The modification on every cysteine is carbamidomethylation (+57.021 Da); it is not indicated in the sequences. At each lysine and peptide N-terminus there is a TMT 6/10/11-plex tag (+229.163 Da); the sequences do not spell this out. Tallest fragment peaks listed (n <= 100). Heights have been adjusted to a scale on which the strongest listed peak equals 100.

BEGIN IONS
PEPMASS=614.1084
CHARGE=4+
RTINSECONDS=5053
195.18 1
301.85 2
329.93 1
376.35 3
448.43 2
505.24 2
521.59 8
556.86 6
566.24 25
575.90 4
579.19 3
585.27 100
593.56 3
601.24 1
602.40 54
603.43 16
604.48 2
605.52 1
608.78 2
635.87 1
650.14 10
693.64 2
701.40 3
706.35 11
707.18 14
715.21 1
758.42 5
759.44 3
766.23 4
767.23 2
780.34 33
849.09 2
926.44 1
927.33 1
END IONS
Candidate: AKPNGDGSILFHGVPEK
ID confidence: 0.99
Competing matches: -
Precursor error: -0.1 ppm
Cleavages seen: 9 of 16
Protein match: Uncharacterized protein (PAPYR_6440, A0ABQ8UF94)
Species: Paratrimastix pyriformis
Precursor neutral mass: 2452.404 Da
Peak identities: y1 (376.35), y2 (505.24), y3 (602.40), y3²⁺ (301.85), y4 (701.40), y5 (758.42), y6²⁺ (448.43), y11²⁺ (707.18), b9²⁺ (650.14), b10²⁺ (706.35), b11²⁺ (780.34), b12³⁺ (566.24), b6²⁺ or y7²⁺ (521.59), b13³⁺ or y3-NH3 (585.27), y3 M+1 (603.43), y5 M+1 (759.44)

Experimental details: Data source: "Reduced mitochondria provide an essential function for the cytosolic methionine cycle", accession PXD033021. The biological source of the sample is Paratrimastix pyriformis. The sample: material: cells; tmt channels: differential centrifugation subcellular fractions (LOPIT). The proteins had been digested by trypsin. These are CID spectra acquired on Orbitrap Fusion. Expect fragment mass errors of up to 0.5 m/z.